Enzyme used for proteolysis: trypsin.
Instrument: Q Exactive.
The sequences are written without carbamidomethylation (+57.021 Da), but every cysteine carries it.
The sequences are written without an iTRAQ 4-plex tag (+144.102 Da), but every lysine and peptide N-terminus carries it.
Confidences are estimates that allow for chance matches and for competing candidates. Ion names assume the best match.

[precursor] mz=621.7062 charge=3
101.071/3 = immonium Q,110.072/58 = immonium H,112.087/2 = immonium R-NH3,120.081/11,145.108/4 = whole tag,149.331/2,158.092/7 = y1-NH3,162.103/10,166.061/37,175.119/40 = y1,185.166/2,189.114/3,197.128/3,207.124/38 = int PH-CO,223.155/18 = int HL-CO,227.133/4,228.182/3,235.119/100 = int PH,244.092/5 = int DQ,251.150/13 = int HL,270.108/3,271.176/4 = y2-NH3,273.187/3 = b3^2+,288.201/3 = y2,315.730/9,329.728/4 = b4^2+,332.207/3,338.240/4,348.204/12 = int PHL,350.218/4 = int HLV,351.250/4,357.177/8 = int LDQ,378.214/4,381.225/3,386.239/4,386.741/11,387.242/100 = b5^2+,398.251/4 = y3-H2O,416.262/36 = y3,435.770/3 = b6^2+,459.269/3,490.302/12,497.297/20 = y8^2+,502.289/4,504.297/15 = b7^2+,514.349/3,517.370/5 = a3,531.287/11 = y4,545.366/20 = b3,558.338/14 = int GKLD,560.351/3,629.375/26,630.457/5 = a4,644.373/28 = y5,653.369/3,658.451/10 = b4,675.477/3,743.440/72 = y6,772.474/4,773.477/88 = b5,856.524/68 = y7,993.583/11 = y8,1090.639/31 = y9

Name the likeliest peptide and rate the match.
1) AGKLDPHLVLDQLR, probability 99%